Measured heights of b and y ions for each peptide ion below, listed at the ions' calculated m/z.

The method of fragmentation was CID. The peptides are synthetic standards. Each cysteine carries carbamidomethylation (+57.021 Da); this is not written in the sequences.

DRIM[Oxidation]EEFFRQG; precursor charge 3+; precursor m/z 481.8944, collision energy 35
136.571 1 b2++
180.603 1 y3++
193.113 1 b3++
204.098 3 y2
254.137 11 y4++
266.631 4 b4++
272.135 7 b2
360.199 26 y3
385.219 16 b3
392.193 4 y6++
456.714 17 y7++
469.208 42 b7++
507.267 100 y4
530.232 6 y8++
532.255 25 b4
542.742 16 b8++
586.774 3 y9++
620.793 29 b9++
654.336 98 y5
661.297 18 b5
684.822 25 b10++
783.378 4 y6
790.340 37 b6
912.421 1 y7
937.408 8 b7
1059.456 1 y8
1084.477 1 b8

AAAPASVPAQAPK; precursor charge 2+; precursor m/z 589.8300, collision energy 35
214.119 1 b3
244.166 1 y2
306.179 1 y6++
311.171 1 b4
315.203 1 y3
382.208 3 b5
399.229 1 y8++
434.748 1 y9++
443.261 1 y4
469.241 2 b6
483.274 100 y10++
514.298 1 y5
518.793 28 y11++
554.311 1 y12++
568.309 7 b7
611.351 21 y6
665.362 1 b8
710.420 4 y7
736.399 1 b9
797.452 6 y8
864.457 1 b10
868.489 2 y9
935.495 2 b11
965.541 7 y10
1032.547 1 b12
1036.579 1 y11
1107.616 1 y12

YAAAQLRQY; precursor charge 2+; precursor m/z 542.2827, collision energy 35
182.081 9 y1
235.108 59 b2
306.145 43 b3
310.140 21 y2
354.195 2 y5++
377.182 22 b4
387.716 4 b7++
389.714 1 y6++
425.233 22 y7++
451.746 78 b8++
460.751 6 y8++
466.241 69 y3
505.241 29 b5
579.325 66 y4
618.325 30 b6
707.383 65 y5
774.426 63 b7
778.421 56 y6
849.458 100 y7
902.484 21 b8
920.495 7 y8

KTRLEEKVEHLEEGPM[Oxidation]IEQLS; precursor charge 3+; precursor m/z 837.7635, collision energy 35
250.171 1 b4++
347.193 4 y3
379.214 1 b6++
386.251 2 b3
443.261 1 b7++
476.235 3 y4
492.795 5 b8++
499.335 1 b4
557.317 10 b9++
589.319 4 y5
625.846 13 b10++
628.378 9 b5
682.388 11 b11++
699.832 4 y12++
736.355 9 y6
746.910 32 b12++
757.420 9 b6
764.353 11 y13++
811.431 52 b13++
813.888 6 y14++
839.942 1 b14++
885.515 4 b7
888.468 11 b15++
890.429 10 y8
942.456 7 y16++
961.986 59 b16++
984.584 4 b8
1006.978 1 y17++
1018.528 86 b17++
1019.471 19 y9
1063.520 3 y18++
1083.049 90 b18++
1113.626 4 b9
1141.570 4 y19++
1147.078 100 b19++
1148.514 19 y10
1192.094 6 y20++
1203.620 1 b20++
1250.685 1 b10
1261.598 2 y11
1363.769 1 b11
1398.657 2 y12
1527.700 1 y13
1621.854 1 b13
1754.863 1 y15